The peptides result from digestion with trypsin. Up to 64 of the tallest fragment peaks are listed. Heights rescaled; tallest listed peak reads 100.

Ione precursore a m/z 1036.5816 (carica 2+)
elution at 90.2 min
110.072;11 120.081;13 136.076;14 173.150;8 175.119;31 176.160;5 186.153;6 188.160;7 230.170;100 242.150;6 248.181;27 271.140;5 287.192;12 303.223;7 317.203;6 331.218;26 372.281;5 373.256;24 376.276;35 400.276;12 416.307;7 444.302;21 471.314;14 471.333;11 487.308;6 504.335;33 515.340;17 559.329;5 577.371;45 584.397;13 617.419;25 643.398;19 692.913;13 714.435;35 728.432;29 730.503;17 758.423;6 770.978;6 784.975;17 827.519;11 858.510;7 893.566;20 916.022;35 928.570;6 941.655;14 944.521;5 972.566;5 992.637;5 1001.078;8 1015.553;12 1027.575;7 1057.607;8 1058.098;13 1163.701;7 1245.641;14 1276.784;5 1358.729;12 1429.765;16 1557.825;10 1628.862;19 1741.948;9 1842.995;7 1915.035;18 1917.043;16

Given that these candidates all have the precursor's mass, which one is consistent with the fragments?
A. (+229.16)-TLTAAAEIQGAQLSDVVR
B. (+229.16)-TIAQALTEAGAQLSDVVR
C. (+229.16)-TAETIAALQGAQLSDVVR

Answer: B
Matched b and y fragment ions: 7 for A, 18 for B and 5 for C.

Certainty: very high
Assigned peaks: 175.119 y1, 230.170 cleaved tag, 271.140 internal AQA, 303.223 a1, 331.218 b1, 373.256 y3, 416.307 a2, 444.302 b2, 515.340 b3, 643.398 b4, 714.435 b5, 827.519 b6, 928.570 b7, 944.521 y9, 1015.553 y10, 1027.575 precursor-H2O²⁺, 1057.607 b8, 1245.641 y12, 1358.729 y13, 1429.765 y14, 1557.825 y15, 1628.862 y16, 1741.948 y17
Looks chimeric with: (+229.16)-GLAIK(+229.16)PDSSGALFDLGNVYLIQK(+229.16), 3+, precursor 1036.27. Ions: 376.276 y1, 400.276 b2, 471.314 b3, 504.335 y2, 584.397 b4, 617.419 y3, 730.503 y4, 893.566 y5, 941.655 b5, 992.637 y6, 1163.701 y8, 1276.784 y9